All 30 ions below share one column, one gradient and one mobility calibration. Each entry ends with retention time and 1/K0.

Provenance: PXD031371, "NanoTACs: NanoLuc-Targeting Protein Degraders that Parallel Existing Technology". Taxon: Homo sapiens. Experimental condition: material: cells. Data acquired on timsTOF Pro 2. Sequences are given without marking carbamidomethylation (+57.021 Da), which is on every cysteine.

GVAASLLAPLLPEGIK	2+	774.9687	105.8	1.053
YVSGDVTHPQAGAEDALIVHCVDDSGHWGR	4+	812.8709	79.4	0.992
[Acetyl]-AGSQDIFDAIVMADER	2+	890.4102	111.6	1.160
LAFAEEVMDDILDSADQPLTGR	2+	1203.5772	116.8	1.227
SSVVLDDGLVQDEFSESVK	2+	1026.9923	93.7	1.169
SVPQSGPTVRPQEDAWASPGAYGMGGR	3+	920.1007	74.9	0.978
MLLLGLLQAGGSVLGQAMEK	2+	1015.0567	116.3	1.163
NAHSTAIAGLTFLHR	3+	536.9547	65.8	0.848
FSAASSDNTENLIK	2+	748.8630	58.7	0.995
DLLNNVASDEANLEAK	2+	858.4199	87.8	1.099
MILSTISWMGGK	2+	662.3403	94.5	0.946
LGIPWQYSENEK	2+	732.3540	79.3	0.986
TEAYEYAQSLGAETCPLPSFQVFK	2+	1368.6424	103.8	1.344
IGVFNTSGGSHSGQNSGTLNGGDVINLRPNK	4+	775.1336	74.9	0.983
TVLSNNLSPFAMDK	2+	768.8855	85.2	1.019
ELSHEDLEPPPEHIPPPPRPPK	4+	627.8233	63.4	0.826
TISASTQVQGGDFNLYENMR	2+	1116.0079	85.6	1.177
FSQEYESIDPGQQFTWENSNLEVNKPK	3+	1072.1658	90.0	1.062
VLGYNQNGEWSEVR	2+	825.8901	70.4	1.015
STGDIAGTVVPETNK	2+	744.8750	56.5	1.009
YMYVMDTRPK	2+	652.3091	50.3	0.965
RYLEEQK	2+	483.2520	11.9	0.822
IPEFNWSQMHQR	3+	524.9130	70.5	0.779
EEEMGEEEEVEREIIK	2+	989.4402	75.9	1.180
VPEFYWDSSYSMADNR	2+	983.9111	91.7	1.122
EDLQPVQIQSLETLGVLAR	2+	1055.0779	105.4	1.170
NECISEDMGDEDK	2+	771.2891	46.0	0.961
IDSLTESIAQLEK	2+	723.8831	89.3	0.988
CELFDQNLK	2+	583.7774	62.3	0.876
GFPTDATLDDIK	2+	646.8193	77.7	0.949